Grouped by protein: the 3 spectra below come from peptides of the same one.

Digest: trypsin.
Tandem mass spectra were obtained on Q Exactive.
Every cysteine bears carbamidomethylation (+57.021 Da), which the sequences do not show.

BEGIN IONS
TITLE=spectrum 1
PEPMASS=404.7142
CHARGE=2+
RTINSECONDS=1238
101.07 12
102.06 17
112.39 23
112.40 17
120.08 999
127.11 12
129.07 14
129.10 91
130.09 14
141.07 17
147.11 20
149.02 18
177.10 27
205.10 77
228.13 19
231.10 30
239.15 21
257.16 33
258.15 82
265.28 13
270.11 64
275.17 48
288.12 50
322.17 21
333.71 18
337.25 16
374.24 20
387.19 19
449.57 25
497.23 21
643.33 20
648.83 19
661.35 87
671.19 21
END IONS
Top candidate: FGTEVQK
Reliability: 98%
Assignments: [(101.07, "immonium Q"), (102.06, "immonium E"), (120.08, "immonium F"), (129.10, "y1-H2O"), (130.09, "y1-NH3"), (147.11, "y1"), (177.10, "a2"), (205.10, "b2"), (228.13, "int(VQ)"), (231.10, "int(TE)"), (257.16, "y2-H2O"), (258.15, "y2-NH3"), (270.11, "int(GTE-H2O)"), (275.17, "y2"), (288.12, "int(GTE)"), (322.17, "y6-H2O(2+)"), (374.24, "y3"), (387.19, "int(GTEV)"), (661.35, "y6")]

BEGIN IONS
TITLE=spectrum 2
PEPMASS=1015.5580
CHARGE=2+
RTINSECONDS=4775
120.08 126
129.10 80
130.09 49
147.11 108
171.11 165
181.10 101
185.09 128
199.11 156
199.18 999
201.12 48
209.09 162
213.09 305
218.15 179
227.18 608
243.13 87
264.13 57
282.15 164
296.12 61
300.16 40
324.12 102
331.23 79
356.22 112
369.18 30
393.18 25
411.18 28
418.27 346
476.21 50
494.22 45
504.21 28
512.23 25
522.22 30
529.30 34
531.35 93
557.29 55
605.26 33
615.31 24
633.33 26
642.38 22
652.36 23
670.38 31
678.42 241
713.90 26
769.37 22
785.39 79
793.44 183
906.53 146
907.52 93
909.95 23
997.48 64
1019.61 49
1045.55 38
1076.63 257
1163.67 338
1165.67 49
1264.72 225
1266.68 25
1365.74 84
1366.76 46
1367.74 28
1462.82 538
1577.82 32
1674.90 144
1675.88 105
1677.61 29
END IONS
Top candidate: LIEPDPTTSGLLDFISLAK
Reliability: 99%
Assignments: [(120.08, "immonium F"), (129.10, "y1-H2O"), (130.09, "y1-NH3"), (147.11, "y1"), (171.11, "int(GL)"), (181.10, "int(PT-H2O)"), (185.09, "int(PD-CO)"), (199.11, "int(PT)"), (199.18, "a2"), (201.12, "y2-NH3"), (213.09, "int(PD)"), (218.15, "y2"), (227.18, "b2"), (243.13, "int(IE)"), (282.15, "int(PTT-H2O)"), (300.16, "int(PTT)"), (331.23, "y3"), (356.22, "b3"), (411.18, "int(PDPT)"), (418.27, "y4"), (512.23, "int(PDPTT)"), (531.35, "y5"), (557.29, "int(PTTSGL)"), (678.42, "y6"), (793.44, "y7"), (906.53, "y8"), (1019.61, "y9"), (1076.63, "y10"), (1163.67, "y11"), (1264.72, "y12"), (1462.82, "y14"), (1674.90, "y16")]

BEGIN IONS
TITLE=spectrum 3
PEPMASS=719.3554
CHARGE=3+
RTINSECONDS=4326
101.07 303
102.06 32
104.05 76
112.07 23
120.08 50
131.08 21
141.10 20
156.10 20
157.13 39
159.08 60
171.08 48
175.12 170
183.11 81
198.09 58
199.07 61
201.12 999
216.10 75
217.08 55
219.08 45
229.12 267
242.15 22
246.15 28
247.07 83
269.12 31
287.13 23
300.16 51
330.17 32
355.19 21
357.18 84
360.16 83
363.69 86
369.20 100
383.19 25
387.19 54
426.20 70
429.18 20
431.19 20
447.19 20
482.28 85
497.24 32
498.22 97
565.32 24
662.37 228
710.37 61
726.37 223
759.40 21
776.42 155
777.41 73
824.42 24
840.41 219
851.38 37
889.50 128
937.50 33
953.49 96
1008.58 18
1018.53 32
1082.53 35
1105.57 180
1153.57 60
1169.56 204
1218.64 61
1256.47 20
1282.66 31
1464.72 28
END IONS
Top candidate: DLQSAIDMLSEINPM[Oxidation]LGHR
Reliability: 99%
Assignments: [(101.07, "immonium Q"), (102.06, "immonium E"), (104.05, "immonium M"), (131.08, "int(SA-CO)"), (159.08, "int(SA)"), (175.12, "y1"), (198.09, "int(QS-H2O)"), (199.07, "int(SE-H2O)"), (201.12, "a2"), (216.10, "int(QS)"), (217.08, "int(SE)"), (219.08, "int(DM-CO)"), (229.12, "b2"), (242.15, "int(LQ)"), (247.07, "int(DM)"), (269.12, "int(QSA-H2O)"), (287.13, "int(QSA)"), (300.16, "int(AID)"), (330.17, "int(LSE)"), (357.18, "b3"), (360.16, "int(IDM)"), (363.69, "y6(2+)"), (369.20, "y3"), (387.19, "int(SAID)"), (426.20, "b4-H2O"), (431.19, "int(AIDM)"), (482.28, "y4"), (497.24, "b5-H2O"), (498.22, "b5-NH3"), (565.32, "y5-CH4SO"), (662.37, "y6-CH4SO"), (726.37, "y6"), (776.42, "y7-CH4SO"), (840.41, "y7"), (889.50, "y8-CH4SO"), (953.49, "y8"), (1082.53, "y9"), (1105.57, "y10-CH4SO"), (1169.56, "y10"), (1282.66, "y11"), (1464.72, "y13-CH4SO")]

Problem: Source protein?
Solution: Pyruvate, phosphate dikinase (TPE_0041, S6A7R4, Treponema pedis).

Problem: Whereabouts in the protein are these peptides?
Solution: FGTEVQK (72-78), LIEPDPTTSGLLDFISLAK (499-517), DLQSAIDMLSEINPMLGHR (641-659).

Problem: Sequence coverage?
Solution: Coverage: 45 of 976 residues, 5%.